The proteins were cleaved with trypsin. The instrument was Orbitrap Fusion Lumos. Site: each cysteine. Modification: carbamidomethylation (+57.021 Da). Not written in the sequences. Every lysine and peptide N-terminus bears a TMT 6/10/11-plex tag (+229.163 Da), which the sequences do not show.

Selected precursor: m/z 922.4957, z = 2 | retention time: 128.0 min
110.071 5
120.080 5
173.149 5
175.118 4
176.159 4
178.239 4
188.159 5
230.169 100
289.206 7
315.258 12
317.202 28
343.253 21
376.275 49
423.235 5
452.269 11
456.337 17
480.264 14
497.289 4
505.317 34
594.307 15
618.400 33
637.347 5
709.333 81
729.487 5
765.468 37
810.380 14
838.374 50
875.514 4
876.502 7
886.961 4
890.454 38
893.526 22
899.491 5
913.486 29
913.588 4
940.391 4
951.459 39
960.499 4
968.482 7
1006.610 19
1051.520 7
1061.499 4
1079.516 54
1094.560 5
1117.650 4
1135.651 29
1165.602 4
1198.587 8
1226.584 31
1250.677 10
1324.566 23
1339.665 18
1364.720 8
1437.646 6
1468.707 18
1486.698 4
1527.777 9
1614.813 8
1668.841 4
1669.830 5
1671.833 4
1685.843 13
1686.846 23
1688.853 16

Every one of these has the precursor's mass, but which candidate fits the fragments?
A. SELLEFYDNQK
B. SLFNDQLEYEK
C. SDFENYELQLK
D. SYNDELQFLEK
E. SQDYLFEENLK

Option D: SYNDELQFLEK. Matched b and y ion counts: 4 for A, 6 for B, 4 for C, 20 for D and 4 for E.

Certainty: almost certain
Peaks accounted for:
* 120.080 = immonium F
* 230.169 = whole tag
* 289.206 = a1
* 317.202 = b1
* 376.275 = y1
* 452.269 = a2
* 480.264 = b2
* 505.317 = y2
* 594.307 = b3
* 618.400 = y3
* 709.333 = b4
* 765.468 = y4
* 810.380 = a5
* 838.374 = b5
* 875.514 = y5-H2O
* 876.502 = y5-NH3
* 893.526 = y5
* 913.486 = prec-H2O^2
* 951.459 = b6
* 1006.610 = y6
* 1051.520 = a7
* 1061.499 = b7-H2O
* 1079.516 = b7
* 1117.650 = y7-H2O
* 1135.651 = y7
* 1198.587 = a8
* 1226.584 = b8
* 1250.677 = y8
* 1339.665 = b9
* 1364.720 = y9
* 1468.707 = b10
* 1527.777 = y10